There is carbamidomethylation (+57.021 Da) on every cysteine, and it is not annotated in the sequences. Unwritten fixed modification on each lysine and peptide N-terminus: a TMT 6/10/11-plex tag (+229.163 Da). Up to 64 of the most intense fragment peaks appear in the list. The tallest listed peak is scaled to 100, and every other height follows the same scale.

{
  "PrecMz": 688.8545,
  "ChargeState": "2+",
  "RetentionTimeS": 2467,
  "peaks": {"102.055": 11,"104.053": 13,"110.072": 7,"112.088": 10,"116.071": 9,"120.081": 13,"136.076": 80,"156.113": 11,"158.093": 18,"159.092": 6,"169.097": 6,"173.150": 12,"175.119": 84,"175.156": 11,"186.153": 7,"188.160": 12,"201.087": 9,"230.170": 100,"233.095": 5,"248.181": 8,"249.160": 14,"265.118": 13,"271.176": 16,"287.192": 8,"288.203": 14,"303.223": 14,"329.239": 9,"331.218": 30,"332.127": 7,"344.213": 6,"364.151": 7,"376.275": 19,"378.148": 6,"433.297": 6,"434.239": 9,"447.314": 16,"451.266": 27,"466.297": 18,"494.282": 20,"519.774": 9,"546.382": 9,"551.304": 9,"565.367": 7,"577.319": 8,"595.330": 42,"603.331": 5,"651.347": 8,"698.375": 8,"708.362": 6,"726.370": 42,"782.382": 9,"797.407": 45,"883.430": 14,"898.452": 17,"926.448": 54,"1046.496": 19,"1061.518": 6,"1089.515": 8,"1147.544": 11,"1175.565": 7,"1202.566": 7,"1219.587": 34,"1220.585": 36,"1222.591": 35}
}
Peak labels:
| m/z | ion |
|---|---|
| 175.12 | y1 +R |
| 288.20 | y2 +L |
| 451.27 | y3 +Y |
| 651.35 | y5 +AE |
| 782.38 | y6 +M |
| 883.43 | y7 +T |
| 1046.50 | y8 +Y |
| 331.22 | b1 +T |
| 494.28 | b2 +Y |
| 595.33 | b3 +T |
| 726.37 | b4 +M |
| 797.41 | b5 +A |
| 926.45 | b6 +E |
| 1089.52 | b7 +Y |
| 158.09 | y1-NH3 |
| 271.18 | y2-NH3 |
| 434.24 | y3-NH3 |
| 577.32 | b3-H2O |
| 708.36 | b4-H2O |
| 303.22 | a1 |
| 698.38 | a4 |
| 898.45 | a6 |
| 1061.52 | a7 |
| 201.09 | internal AE |
| 233.10 | internal TM |
| 265.12 | internal YT |
| 332.13 | internal MAE |
| 364.15 | internal AEY |
| 102.06 | immonium E |
| 104.05 | immonium M |
| 112.09 | immonium R-NH3 |
| 136.08 | immonium Y |
| 230.17 | intact tag |
First choice: TYTMAEYLR
Certainty: 99%
Other contenders: n/a
Molecular formula: C59[13C]4H98N13[15N]O18S | Precursor error: -4.7 ppm | Matched intensity: 68% | Bond coverage: 8 of 8 | From protein: Profilin (pfn2b, Q802D5) | Protein's organism: Danio rerio | Order not shown by the fragments: none

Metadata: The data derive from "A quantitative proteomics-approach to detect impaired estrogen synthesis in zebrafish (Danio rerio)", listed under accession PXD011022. In terms of species, the sample is from Danio rerio. Sample details: material: testis; time: 21 days exposure. Proteins were cut into peptides with trypsin. The instrument was Q Exactive.